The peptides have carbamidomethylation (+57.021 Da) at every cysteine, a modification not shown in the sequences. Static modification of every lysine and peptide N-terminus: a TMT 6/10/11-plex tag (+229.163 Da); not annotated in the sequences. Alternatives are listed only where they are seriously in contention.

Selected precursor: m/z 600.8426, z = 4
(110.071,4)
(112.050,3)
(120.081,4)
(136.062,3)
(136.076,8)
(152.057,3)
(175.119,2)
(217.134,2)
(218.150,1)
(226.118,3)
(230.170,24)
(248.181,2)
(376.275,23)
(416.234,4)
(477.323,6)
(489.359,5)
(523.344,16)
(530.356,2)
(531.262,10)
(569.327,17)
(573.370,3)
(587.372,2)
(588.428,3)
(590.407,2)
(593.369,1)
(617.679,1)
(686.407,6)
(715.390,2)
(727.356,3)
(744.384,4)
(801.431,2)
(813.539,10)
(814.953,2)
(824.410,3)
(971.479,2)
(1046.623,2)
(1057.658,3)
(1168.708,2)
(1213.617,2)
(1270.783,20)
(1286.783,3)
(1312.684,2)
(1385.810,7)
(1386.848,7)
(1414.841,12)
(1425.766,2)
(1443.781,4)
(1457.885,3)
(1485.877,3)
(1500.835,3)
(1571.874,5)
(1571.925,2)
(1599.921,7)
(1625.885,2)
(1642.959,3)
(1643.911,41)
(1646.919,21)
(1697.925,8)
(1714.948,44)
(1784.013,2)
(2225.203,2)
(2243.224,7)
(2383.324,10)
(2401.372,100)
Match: RAEELKTQANDYFK
Confidence: 99%
PTMs: only the fixed ones
Error: -0.2 ppm
Cleavages seen: 9 of 13
Organism: Homo sapiens
Residues whose order the peaks leave open: R1-E4, L5-K6
Explained peaks: 120.081 [Imm-F], 136.076 [Imm-Y], 230.170 [whole tag], 376.275 [y(1)], 523.344 [y(2)], 569.327 [b(3)-NH3], 587.372 [internal KTQ], 593.369 [b(6)^2], 686.407 [y(3)], 715.390 [b(4)], 801.431 [y(4)], 1168.708 [b(6)-NH3], 1286.783 [b(7)], 1386.848 [a(8)], 1414.841 [b(8)], 1457.885 [a(9)], 1485.877 [b(9)], 1571.925 [a(10)], 1599.921 [b(10)], 1697.925 [b(11)-NH3], 1714.948 [b(11)]

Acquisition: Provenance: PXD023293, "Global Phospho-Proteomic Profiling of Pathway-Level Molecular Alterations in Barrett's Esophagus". The analysed material came from Homo sapiens. Sample conditions: material: esophageal biopsy; multiplexed: Barrett's esophagus, paired adjacent normal and non-Barrett's control biopsies. Proteolysis was carried out with trypsin. Mass spectrometer: Q Exactive HF-X. The peak lists were processed by MaxQuant, which moves fragments of known charge to their 1+ m/z.